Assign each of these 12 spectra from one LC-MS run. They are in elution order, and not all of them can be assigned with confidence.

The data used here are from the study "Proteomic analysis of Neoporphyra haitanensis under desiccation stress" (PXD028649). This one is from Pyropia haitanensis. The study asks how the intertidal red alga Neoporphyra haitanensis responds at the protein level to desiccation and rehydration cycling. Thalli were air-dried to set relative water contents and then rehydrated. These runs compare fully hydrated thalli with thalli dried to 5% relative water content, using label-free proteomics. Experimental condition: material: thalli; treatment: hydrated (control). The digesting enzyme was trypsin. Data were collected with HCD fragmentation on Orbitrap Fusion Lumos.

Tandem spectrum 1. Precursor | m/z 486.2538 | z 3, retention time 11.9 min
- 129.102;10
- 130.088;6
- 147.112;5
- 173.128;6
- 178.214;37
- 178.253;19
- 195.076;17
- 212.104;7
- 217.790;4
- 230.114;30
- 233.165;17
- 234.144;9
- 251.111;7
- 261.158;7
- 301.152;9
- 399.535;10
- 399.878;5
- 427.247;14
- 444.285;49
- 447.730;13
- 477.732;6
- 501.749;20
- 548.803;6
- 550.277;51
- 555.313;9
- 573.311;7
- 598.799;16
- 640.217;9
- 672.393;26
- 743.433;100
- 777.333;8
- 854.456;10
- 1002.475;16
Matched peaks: 777.333 y6; 1002.475 y8 +PK; 501.749 y8 2+; 550.277 y9 2+ +P; 598.799 y10 2+ +P; 399.535 y10 3+; 261.158 b2 +FL; 233.165 a2
Match: FLPPPKEEENTR
How sure: more likely than not

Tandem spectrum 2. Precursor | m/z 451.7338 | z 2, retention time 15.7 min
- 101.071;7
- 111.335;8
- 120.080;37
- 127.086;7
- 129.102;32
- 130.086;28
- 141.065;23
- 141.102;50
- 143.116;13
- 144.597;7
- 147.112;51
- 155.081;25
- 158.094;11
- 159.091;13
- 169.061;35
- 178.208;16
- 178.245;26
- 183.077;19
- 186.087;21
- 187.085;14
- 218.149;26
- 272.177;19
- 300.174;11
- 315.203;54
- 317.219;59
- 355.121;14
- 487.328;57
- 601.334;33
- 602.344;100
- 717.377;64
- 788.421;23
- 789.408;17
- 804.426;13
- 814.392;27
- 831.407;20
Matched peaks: 147.112 y1 +K; 317.219 y3 +GL; 487.328 y5 +GL; 602.344 y6 +D; 717.377 y7 +D; 831.407 y8 +N; 186.087 b2 +AN; 129.102 y1-H2O; 130.086 y1-NH3; 814.392 y8-NH3; 169.061 b2-NH3; 158.094 a2
Match: ANDDGLGLK
How sure: almost certain
Mods: none
Molecular formula: C37H63N11O15

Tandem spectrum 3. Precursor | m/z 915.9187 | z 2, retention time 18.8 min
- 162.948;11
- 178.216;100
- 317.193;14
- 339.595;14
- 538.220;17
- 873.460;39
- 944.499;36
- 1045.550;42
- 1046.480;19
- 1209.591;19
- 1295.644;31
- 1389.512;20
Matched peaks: 873.460 y9; 944.499 y10 +A; 1045.550 y11 +T; 1295.644 y13 +SY
Match: DEYGASYTAGGATQNAVR
How sure: about even

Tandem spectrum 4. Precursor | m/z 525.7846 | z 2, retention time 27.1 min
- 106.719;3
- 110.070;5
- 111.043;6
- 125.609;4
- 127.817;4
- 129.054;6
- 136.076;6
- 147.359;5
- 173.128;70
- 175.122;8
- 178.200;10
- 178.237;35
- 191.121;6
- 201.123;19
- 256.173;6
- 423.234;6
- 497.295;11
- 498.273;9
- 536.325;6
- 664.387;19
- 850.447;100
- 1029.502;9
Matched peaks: 175.122 y1 +R; 423.234 y3 +TF; 536.325 y4 +L; 664.387 y5 +Q; 850.447 y7 +GE; 201.123 b2 +TV; 173.128 a2
Match: TVGEQLTFR
How sure: highly likely
Mods: none
Molecular formula: C46H75N13O15

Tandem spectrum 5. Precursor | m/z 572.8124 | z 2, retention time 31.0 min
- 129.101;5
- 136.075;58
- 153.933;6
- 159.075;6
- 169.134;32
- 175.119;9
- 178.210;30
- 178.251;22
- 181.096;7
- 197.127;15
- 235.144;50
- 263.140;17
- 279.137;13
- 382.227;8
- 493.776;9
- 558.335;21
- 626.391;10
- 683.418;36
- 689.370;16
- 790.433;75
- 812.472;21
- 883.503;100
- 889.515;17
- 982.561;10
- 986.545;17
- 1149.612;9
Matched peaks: 175.119 y1 +R; 558.335 y5; 689.370 y6 +M; 790.433 y7 +T; 986.545 y9 +PV; 493.776 y9 2+; 159.075 b2 +GT
Match: GTPVTMGNVLR
How sure: highly likely
Mods: none
Molecular formula: C48H85N15O15S

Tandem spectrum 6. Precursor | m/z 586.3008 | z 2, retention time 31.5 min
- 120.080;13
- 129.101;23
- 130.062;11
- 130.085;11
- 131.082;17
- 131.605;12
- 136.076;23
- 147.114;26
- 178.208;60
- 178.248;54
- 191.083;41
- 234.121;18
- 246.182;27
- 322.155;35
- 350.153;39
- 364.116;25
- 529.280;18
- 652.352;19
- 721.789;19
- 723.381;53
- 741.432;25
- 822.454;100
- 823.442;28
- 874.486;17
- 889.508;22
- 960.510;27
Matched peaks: 652.352 y6; 723.381 y7 +A; 822.454 y8 +V; 350.153 b2 +YW; 322.155 a2; 136.076 imm. Y
Match: YWVAATYAAR
How sure: more likely than not

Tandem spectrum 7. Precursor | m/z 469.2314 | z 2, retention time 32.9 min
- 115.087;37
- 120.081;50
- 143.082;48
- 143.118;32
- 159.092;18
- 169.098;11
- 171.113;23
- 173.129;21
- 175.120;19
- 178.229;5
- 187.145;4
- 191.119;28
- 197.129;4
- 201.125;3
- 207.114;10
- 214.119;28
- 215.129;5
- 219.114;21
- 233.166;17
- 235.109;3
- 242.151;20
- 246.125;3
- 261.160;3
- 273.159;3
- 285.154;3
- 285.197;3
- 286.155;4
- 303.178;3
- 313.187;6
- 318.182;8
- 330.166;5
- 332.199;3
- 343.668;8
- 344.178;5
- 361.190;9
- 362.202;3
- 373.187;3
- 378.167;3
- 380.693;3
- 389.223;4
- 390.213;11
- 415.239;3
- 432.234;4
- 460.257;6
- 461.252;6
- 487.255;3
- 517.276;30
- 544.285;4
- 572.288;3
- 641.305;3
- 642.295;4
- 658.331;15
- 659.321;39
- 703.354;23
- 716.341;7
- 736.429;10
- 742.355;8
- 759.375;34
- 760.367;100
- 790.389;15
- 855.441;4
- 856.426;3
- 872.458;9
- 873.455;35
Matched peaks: 175.120 y1 +R; 361.190 y3 +AD; 460.257 y4 +V; 517.276 y5 +G; 703.354 y6 +W; 790.389 y7 +S; 235.109 b2 +FS; 343.668 y6-NH3 2+; 207.114 a2; 120.081 imm. F; 159.092 imm. W
Match: FSWGVADR
How sure: highly likely
Mods: none
Molecular formula: C43H60N12O12

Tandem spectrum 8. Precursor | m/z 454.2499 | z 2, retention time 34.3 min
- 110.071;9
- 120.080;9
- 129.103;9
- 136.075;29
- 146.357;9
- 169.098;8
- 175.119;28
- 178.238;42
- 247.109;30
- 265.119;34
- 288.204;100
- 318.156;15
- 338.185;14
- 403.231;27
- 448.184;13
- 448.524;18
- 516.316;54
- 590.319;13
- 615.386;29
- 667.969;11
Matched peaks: 175.119 y1 +R; 288.204 y2 +I; 403.231 y3 +D; 516.316 y4 +L; 615.386 y5 +V; 265.119 a2; 136.075 imm. Y
Match: EYVLDIR
How sure: highly likely
Mods: none
Molecular formula: C41H66N10O13

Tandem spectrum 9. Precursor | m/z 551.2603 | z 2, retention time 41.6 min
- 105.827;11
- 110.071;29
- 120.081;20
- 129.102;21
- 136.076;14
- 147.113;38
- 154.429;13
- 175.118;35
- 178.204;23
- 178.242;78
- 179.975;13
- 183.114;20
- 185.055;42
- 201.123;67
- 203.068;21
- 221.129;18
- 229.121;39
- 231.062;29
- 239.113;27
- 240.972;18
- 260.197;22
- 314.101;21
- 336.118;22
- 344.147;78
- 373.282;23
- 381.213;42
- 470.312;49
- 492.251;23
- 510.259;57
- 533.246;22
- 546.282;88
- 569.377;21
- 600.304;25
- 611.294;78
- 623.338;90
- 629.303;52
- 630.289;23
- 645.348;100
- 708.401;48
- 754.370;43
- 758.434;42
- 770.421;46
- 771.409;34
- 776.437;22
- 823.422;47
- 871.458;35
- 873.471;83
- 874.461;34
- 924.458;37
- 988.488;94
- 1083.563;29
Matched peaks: 147.113 y1 +K; 381.213 y3 +SF; 510.259 y4 +E; 623.338 y5 +I; 770.421 y6 +F; 871.458 y7 +T; 231.062 b2 +DD; 129.102 y1-H2O; 492.251 y4-H2O; 314.101 b3-H2O; 203.068 a2; 120.081 imm. F
Match: DDTFIESFK
How sure: almost certain
Mods: none
Molecular formula: C50H72N10O18

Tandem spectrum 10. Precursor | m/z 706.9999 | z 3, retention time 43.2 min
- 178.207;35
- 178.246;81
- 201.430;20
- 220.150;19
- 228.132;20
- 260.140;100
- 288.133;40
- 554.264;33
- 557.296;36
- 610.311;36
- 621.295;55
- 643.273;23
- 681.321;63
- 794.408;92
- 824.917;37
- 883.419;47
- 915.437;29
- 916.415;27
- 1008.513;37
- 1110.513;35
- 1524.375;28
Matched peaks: none
Match: not identified

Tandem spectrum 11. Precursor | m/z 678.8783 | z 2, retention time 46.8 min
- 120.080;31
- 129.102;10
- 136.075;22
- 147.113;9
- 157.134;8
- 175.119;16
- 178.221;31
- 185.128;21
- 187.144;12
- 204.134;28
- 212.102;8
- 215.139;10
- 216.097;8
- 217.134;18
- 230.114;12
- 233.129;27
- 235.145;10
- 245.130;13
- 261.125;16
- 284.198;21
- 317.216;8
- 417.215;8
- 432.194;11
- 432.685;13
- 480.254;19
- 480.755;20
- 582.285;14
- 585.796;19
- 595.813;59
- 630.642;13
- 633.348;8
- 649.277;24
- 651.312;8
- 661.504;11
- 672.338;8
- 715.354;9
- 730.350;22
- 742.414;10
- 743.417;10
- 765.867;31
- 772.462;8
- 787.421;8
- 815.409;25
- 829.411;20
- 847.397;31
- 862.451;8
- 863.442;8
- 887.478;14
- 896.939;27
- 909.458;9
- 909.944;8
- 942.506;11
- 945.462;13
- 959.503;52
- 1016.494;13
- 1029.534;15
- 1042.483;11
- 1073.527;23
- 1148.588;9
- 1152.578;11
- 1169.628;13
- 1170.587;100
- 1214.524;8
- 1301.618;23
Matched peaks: 175.119 y1 +R; 730.350 y7; 829.411 y8 +V; 942.506 y9 +L; 1029.534 y10 +S; 215.139 b2 +TL; 187.144 a2
Match: TLLSLVTANPDGR
How sure: more likely than not

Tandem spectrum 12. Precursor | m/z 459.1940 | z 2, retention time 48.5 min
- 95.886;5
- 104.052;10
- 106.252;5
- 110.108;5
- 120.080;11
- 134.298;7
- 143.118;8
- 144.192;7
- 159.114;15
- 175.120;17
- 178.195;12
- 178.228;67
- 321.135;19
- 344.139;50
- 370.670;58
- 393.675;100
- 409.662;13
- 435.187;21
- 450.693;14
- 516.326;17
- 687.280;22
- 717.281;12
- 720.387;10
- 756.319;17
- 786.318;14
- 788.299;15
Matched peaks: none
Match: no reliable match